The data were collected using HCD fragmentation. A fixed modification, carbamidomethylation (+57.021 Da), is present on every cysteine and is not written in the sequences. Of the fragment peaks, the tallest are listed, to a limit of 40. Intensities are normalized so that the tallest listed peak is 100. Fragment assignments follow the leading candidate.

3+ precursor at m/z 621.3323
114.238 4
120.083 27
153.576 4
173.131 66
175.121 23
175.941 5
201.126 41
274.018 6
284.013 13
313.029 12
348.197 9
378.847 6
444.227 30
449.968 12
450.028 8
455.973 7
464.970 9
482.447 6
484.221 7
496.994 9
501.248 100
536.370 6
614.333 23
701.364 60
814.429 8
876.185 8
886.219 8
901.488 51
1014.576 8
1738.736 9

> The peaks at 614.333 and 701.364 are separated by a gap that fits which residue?
That is a gap of 87.031, so it matches serine (S) (residue mass 87.032).

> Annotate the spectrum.
175.12: y1 +R
444.23: y4 +PGD
501.25: y5 +G
614.33: y6 +L
701.36: y7 +S
901.49: y9 +SI
1014.58: y10 +L
201.13: b2 +SL
348.20: b3 +F
484.22: y5-NH3
173.13: a2
120.08: immonium F

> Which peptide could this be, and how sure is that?
SLFTDGQVLSISLGPGDR [0.99]

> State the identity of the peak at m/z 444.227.
That peak, m/z 444.227, is y4: the last 4 residues (PGDR), charge 1+.

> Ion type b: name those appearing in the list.
b2 and b3.

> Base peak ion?
mz=501.248; ion=y5; description=the last 5 residues (GPGDR), charge 1+